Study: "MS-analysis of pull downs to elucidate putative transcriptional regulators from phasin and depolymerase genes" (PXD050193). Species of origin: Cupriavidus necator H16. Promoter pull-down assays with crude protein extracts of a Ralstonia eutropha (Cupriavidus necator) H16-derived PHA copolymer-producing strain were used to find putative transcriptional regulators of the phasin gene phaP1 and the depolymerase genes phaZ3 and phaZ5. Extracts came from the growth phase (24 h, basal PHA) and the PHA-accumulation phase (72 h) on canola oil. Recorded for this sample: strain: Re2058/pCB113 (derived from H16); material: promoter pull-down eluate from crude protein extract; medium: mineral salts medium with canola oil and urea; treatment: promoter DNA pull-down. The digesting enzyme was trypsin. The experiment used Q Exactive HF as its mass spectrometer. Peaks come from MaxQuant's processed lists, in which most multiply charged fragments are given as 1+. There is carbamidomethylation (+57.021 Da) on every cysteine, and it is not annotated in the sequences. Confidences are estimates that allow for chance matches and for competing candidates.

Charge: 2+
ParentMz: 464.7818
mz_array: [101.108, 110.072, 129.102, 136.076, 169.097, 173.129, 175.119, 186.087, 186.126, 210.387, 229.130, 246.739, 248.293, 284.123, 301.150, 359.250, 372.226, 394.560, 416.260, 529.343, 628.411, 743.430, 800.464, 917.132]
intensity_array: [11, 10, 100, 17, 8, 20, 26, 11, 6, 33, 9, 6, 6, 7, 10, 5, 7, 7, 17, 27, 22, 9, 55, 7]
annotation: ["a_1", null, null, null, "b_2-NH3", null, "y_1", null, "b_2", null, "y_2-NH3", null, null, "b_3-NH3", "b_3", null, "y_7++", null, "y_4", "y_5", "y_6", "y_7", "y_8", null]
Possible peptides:
- KGDVIGIAR, 99%
Monoisotopic mass: 927.5502 Da; Precursor error: -1.2 ppm; Intensity explained: 49%; Bond coverage: 6 of 8; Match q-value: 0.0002; Source protein: Cyclic pyranopterin monophosphate synthase (moaC, Q0KE68); Neutral mass: 927.549 Da